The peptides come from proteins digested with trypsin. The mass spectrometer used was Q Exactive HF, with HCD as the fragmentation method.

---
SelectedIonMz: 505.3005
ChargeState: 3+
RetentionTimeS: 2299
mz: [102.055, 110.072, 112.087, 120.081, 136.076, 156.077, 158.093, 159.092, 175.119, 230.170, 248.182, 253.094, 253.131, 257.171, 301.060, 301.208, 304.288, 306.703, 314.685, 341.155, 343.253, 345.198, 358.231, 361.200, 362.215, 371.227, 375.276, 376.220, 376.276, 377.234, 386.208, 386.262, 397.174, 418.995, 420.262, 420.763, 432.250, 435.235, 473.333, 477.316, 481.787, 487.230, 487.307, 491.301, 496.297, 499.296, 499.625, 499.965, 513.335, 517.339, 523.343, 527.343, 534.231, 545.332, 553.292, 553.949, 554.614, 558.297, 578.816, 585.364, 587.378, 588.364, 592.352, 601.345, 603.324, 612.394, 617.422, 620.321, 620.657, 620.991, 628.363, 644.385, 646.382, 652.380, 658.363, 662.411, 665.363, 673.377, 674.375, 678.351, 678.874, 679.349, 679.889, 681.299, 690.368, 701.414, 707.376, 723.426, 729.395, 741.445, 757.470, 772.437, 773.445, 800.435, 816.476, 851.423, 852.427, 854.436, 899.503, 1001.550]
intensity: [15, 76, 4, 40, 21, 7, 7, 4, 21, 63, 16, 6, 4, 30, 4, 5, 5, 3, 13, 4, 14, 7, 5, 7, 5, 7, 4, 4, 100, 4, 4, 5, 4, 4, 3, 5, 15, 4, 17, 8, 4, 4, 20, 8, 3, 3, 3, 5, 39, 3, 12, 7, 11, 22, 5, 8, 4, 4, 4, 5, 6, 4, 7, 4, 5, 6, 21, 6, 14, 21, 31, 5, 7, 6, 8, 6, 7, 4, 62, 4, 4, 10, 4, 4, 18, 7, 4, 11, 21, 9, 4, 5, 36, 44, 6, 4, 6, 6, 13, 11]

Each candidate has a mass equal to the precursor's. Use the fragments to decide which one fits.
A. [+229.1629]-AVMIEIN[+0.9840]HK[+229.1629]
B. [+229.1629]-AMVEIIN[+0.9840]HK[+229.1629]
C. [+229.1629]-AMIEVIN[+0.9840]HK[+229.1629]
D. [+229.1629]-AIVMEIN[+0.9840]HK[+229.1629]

C, that is, [+229.1629]-AMIEVIN[+0.9840]HK[+229.1629].

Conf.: 99%
Marked peaks: 376.276 y1, 513.335 y2, 257.171 y2++, 628.363 y3, 314.685 y3++, 741.445 y4, 371.227 y4++, 420.763 y5++, 301.208 b1, 432.250 b2, 545.332 b3, 674.375 b4, 773.445 b5, 1001.550 b7, 517.339 a3, 646.382 a4, 499.296 prec-H2O+++, 499.625 prec-NH3+++, 102.055 imm. E, 110.072 imm. H, 230.170 cleaved tag